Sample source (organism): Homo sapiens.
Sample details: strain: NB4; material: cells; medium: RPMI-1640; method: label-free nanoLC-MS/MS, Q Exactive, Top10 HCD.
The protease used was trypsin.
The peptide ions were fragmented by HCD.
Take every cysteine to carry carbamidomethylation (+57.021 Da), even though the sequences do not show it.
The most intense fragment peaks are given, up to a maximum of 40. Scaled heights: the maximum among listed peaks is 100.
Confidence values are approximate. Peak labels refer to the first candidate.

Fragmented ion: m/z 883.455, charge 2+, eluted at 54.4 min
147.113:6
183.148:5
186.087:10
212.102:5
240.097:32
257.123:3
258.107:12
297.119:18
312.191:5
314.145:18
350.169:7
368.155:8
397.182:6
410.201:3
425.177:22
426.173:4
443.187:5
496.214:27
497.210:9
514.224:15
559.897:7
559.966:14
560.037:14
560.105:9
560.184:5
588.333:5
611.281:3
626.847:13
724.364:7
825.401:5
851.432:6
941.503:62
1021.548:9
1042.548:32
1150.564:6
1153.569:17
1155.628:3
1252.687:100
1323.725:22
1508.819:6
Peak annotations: y1 +K at 147.113, y6 at 588.333, y9 +PQQ at 941.503, y10 +T at 1042.548, y11 +I at 1155.628, y12 +P at 1252.687, y12^2 at 626.847, y13 +A at 1323.725, b2 +EQ at 258.107, b4 +GQ at 443.187, b5 +A at 514.224, b6 +P at 611.281, b7 +I at 724.364, b8 +T at 825.401, b2-18 at 240.097, b3-18 at 297.119, b4-18 at 425.177, b5-18 at 496.214, QG internal at 186.087, QQ internal at 257.123, PIT internal at 312.191, QGQ internal at 314.145
Sequence: EQGQAPITPQQGQ(deam)ALAK
Certainty: probable, 95%
Competing matches: none close
Mods: deamidation on Q13 | Monoisotopic mass: 1764.9006 Da | Explained intensity: 75% | Bond coverage: 8 of 16 | Source protein: Rho-related GTP-binding protein RhoG (RHOG, P84095) | Taxon: Homo sapiens | Residues whose order the peaks leave open: E1-Q2, G3-Q4, P9-Q11, G12-A16